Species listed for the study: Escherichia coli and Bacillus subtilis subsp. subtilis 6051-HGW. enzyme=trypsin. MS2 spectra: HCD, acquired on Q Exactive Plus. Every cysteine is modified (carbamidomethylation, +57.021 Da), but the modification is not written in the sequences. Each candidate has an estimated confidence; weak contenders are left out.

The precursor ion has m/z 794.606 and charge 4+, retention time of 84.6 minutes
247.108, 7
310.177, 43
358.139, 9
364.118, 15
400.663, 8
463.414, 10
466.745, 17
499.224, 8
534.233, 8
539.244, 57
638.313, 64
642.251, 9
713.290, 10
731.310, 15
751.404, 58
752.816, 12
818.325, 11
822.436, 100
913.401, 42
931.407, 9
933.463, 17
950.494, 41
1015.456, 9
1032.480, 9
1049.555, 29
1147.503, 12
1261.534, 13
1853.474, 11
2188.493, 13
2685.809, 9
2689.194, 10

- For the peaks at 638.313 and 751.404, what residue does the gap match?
  A gap of 113.091 fits leucine or isoleucine (L/I), residue mass 113.084.

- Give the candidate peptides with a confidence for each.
  EYTEHASITDGGNETSASEM[Oxidation]VQALVNDYK
Reliability: 99%

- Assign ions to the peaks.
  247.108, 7 unknown
310.177, 43 y(2)
358.139, 9 int GGNE
364.118, 15 int SEM[Oxidation]
400.663, 8 b(7)-H2O++
463.414, 10 unknown
466.745, 17 y(8)-H2O++
499.224, 8 unknown
534.233, 8 unknown
539.244, 57 y(4)
638.313, 64 y(5)
642.251, 9 b(5)-H2O
713.290, 10 b(6)-H2O
731.310, 15 b(6)
751.404, 58 y(6)
752.816, 12 b(14)++
818.325, 11 b(7)
822.436, 100 y(7)
913.401, 42 b(8)-H2O
931.407, 9 b(8)
933.463, 17 y(8)-NH3
950.494, 41 y(8)
1015.456, 9 unknown
1032.480, 9 b(9)
1049.555, 29 y(9)
1147.503, 12 b(10)
1261.534, 13 b(12)
1853.474, 11 unknown
2188.493, 13 unknown
2685.809, 9 unknown
2689.194, 10 unknown

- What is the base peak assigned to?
  The ion y(7) accounts for m/z 822.436: the last 7 residues (ALVNDYK), charge 1+.

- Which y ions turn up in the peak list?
  y2, y4, y5, y6, y7, y8 and y9.